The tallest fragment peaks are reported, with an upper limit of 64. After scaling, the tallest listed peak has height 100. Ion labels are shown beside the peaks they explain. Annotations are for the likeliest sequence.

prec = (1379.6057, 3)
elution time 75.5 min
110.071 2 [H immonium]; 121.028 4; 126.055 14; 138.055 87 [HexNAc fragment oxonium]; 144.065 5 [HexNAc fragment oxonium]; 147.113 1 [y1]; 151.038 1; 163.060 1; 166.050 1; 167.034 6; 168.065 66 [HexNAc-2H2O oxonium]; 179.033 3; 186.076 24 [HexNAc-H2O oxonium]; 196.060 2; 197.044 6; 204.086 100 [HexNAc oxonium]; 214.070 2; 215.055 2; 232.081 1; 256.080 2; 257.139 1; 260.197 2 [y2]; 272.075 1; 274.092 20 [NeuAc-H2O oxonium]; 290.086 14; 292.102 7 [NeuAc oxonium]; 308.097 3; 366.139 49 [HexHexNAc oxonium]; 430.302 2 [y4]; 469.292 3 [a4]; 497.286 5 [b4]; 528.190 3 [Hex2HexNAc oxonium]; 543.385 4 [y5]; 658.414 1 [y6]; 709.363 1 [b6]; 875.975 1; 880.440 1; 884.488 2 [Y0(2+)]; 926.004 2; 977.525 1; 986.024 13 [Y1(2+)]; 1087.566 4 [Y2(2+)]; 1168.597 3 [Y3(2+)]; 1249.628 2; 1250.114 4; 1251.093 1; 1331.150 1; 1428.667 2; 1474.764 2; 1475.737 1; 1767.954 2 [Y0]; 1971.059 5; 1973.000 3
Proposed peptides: {"VIFHPDNSTVDIGLIK, glycosylated (about 2368 Da of glycan, composition uncertain), taking the precursor as the M+1 isotope peak": "fairly confident, 90%"}

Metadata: The sample was obtained from Sus scrofa domesticus. Sample conditions: strain: primary endometrial cells; material: extracellular vesicles from cell culture medium; medium: DMEM without fetal bovine serum. The peptides come from proteins digested with trypsin. These spectra were measured on Q Exactive.